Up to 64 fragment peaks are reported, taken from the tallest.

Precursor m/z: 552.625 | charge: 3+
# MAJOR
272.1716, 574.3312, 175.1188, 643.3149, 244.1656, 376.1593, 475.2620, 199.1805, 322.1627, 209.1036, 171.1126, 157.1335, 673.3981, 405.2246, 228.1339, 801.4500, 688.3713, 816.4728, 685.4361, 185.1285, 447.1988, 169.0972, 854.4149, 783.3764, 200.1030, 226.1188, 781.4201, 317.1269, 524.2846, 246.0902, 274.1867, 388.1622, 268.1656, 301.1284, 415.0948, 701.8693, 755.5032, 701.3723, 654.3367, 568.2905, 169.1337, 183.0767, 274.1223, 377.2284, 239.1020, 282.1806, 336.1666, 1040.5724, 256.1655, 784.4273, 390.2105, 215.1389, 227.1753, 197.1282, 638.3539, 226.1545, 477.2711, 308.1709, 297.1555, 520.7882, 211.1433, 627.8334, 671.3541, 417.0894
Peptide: GLLNMAAIAGTPVAHYG
Assignment confidence: very likely
Not ruled out: none found
Share of listed intensity explained: 19%
Cleavages seen: 7 of 16
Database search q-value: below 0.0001
Taxon: Ruegeria pomeroyi
Measured neutral mass: 1654.853 Da
Peaks accounted for:
- 239.10: y2
- 376.16: y3
- 447.20: y4
- 643.31: y6
- 322.16: y6^2
- 171.11: b2
- 671.35: b7
- 784.43: b8
- 783.38: y8-H2O
- 854.41: y9-H2O
- 654.34: b7-NH3

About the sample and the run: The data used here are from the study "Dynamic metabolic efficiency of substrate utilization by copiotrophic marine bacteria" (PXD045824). Species listed for the study: Alteromonas macleodii and Ruegeria pomeroyi DSS-3. Conditions of this sample: strain: DSS-3; material: cells; medium: glucose + acetate. The proteins had been digested by trypsin. The mass spectrometer was Orbitrap Fusion.